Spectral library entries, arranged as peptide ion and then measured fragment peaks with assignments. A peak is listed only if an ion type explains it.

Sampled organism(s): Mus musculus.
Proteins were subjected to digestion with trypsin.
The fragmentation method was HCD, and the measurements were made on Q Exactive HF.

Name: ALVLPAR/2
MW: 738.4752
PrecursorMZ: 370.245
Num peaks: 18
70.066 10 Imm-P
72.082 34 Imm-V
86.097 67 Imm-L/I
112.088 1 Imm-R-17
157.134 100 a2
169.098 2 internal-PA
175.120 21 y1
185.129 61 b2
185.165 21 internal-LV-28
213.161 11 internal-LV
229.131 1 y2-17
284.198 14 b3
325.199 3 y3-18
326.183 17 y3-17
343.210 65 y3
439.270 3 y4-17
456.294 53 y4
555.363 77 y5
Certainty: fairly high, 95%